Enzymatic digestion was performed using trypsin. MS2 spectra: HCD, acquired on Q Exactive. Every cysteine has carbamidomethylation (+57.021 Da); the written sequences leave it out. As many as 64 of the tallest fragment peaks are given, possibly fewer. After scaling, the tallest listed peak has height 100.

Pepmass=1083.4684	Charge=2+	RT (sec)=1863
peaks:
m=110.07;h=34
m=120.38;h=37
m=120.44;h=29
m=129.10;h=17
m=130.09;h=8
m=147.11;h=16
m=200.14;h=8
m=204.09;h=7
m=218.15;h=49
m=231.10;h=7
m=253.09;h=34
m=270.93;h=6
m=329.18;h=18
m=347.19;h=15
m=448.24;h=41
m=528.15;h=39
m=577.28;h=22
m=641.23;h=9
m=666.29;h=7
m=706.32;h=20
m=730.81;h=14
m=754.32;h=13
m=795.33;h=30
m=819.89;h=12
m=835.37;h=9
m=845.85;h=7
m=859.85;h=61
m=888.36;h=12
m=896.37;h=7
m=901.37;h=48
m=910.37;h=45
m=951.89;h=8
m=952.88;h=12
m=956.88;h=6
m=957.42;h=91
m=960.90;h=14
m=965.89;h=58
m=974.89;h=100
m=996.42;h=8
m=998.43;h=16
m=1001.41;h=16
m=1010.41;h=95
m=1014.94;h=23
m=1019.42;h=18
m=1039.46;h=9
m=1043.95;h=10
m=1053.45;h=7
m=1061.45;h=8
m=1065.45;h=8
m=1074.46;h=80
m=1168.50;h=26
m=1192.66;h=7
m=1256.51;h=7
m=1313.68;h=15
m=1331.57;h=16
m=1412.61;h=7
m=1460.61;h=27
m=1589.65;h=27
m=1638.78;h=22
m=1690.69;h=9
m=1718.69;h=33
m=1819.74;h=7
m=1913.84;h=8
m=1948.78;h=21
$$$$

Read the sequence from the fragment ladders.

The precursor at m/z 1083.4684 with charge 2+ has a neutral mass of 2164.922 Da.

The y ions, taken from the C-terminus, build up from water plus a proton (19.018):
y1 147.11: +128.09 = K
y2 218.15: +71.04 = A
y3 347.19: +129.04 = E
y4 448.24: +101.05 = T
y5 577.28: +129.04 = E
y6 706.32: +129.04 = E
y7 835.37: +129.05 = E
y8 998.43: +163.06 = Y
y10 1256.51: +258.08 = possibly E + E
y11 1412.61: +156.10 = R
y13 1638.78: +226.17 = possibly L/I + L/I
y15 1913.84: +275.06 = tentatively C(+57.02) + D, order unknown
From the last y ion to the intact peptide (MH+): 252.09 = tentatively D + H, order unknown

b fragments, read from the N-terminus, starting with one proton (1.007):
b2 253.09: +252.08 = tentatively D + H, order unknown
b4 528.15: +275.06 = tentatively C(+57.02) + D, order unknown
b5 641.23: +113.08 = L/I
b6 754.32: +113.09 = L/I
b8 1039.46: +285.14 = tentatively E + R, or V + W, order unknown
b9 1168.50: +129.04 = possibly E
b10 1331.57: +163.07 = Y
b11 1460.61: +129.04 = E
b12 1589.65: +129.04 = E
b13 1718.69: +129.04 = E
b14 1819.74: +101.05 = T
b15 1948.78: +129.04 = E
How far from the last b ion to MH+ minus water? 199.14 = tentatively A + K, order unknown

b 1039.46 plus y 1256.51 differs from the neutral mass plus two protons by 129.03 = E

These singly charged ions give only part of the sequence: {252.08}{275.06}LLRE{129.04}YEEETEAK. Any L could be I.

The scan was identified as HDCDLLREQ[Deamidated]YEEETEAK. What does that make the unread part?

HD weighs 252.086, for the gap of 252.08.
C[Carbamidomethyl]D weighs 275.058, for the gap of 275.06.
Q[Deamidated] weighs 129.043, for the gap of 129.04.
Total: 2164.922 Da calculated, 2164.922 Da from the precursor.

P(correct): 0.99
Fragment ions:
* 110.07 = imm(H)
* 129.10 = y1-H2O
* 130.09 = y1-NH3
* 147.11 = y1
* 200.14 = y2-H2O
* 218.15 = y2
* 231.10 = int ET
* 253.09 = b2
* 329.18 = y3-H2O
* 347.19 = y3
* 448.24 = y4
* 528.15 = b4
* 577.28 = y5
* 641.23 = b5
* 666.29 = b10^2
* 706.32 = y6
* 730.81 = b11^2
* 754.32 = b6
* 795.33 = b12^2
* 819.89 = y13^2
* 835.37 = y7
* 859.85 = b13^2
* 901.37 = b14-H2O^2
* 910.37 = b14^2
* 957.42 = y15^2
* 965.89 = b15-H2O^2
* 974.89 = b15^2
* 998.43 = y8
* 1001.41 = b16-H2O^2
* 1010.41 = b16^2
* 1014.94 = y16^2
* 1039.46 = b8
* 1074.46 = parent-H2O^2
* 1168.50 = b9
* 1256.51 = y10
* 1331.57 = b10
* 1412.61 = y11
* 1460.61 = b11
* 1589.65 = b12
* 1638.78 = y13
* 1690.69 = a13
* 1718.69 = b13
* 1819.74 = b14
* 1913.84 = y15
* 1948.78 = b15